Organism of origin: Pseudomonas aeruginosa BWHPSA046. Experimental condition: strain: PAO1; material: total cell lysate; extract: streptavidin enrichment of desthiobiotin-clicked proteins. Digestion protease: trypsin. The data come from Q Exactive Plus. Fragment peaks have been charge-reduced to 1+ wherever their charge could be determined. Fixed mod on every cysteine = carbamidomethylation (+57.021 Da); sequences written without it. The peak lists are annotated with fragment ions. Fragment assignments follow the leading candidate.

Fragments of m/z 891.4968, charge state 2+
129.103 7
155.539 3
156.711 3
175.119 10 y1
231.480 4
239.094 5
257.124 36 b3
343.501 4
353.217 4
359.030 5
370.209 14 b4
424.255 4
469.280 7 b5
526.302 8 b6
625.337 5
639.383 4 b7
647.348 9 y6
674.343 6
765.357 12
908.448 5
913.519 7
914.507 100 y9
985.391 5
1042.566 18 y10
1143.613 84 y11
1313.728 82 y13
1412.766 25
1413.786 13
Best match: AGQIVGITQPAVSNALSR (confidence 99%)
Modifications: none | Chemical formula: C76H132N24O25 | Calculated monoisotopic mass: 1780.9795 Da | Cleavages seen: 9 of 17 | Stretches of unproven order: A1-Q3, P10-V12, S13-S17